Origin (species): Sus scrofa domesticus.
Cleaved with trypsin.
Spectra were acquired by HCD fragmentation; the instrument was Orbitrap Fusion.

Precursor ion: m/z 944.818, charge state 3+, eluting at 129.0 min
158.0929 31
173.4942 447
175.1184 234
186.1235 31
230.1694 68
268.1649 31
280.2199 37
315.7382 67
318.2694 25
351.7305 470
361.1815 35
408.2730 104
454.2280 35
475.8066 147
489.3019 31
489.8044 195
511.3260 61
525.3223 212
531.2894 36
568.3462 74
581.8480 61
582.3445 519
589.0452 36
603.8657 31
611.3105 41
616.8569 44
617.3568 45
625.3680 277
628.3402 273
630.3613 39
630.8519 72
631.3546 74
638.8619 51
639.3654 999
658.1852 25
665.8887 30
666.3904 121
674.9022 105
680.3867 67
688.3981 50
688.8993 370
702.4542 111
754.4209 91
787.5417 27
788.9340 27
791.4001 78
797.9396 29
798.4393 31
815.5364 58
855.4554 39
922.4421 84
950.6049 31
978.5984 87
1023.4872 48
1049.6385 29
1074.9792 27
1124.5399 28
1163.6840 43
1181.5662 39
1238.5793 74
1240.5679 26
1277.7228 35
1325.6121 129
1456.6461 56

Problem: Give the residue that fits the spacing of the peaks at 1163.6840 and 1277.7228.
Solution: The observed gap, 114.0388, agrees with the residue mass of asparagine (N), 114.0429.

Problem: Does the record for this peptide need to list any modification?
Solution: Affirmative: a TMT 6/10/11-plex tag on the N-terminus and a TMT 6/10/11-plex tag on K1.

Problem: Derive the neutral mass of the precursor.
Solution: (m/z − 1.00728) × 3 = 2831.432 Da.

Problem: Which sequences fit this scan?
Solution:
1. (+229.16)-K(+229.16)DLYANNVMSGGTTMYPGIADR	almost certain, 99%

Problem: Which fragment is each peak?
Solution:
- 158.0929: y1-NH3
- 175.1184: y1
- 230.1694: intact tag
- 268.1649: int(PGI)
- 351.7305: b2++
- 361.1815: y3
- 408.2730: b3++
- 454.2280: int(PGIAD)
- 489.8044: b4++
- 525.3223: b5++
- 531.2894: y5
- 582.3445: b6++
- 611.3105: y6-NH3
- 628.3402: y6
- 630.3613: b7-H2O++
- 630.8519: b7-NH3++
- 631.3546: b7-NH3++ M+1
- 639.3654: b7++
- 680.3867: b8-NH3++
- 688.8993: b8++
- 702.4542: b2
- 754.4209: b9++
- 787.5417: a3
- 788.9340: b10-H2O++
- 791.4001: y7
- 797.9396: b10++
- 798.4393: b10++ M+1
- 815.5364: b3
- 922.4421: y8
- 950.6049: a4
- 978.5984: b4
- 1023.4872: y9
- 1049.6385: b5
- 1124.5399: y10
- 1163.6840: b6
- 1181.5662: y11
- 1238.5793: y12
- 1277.7228: b7
- 1325.6121: y13
- 1456.6461: y14

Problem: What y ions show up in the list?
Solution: y1, y3, y5, y6, y7, y8, y9, y10, y11, y12, y13 and y14.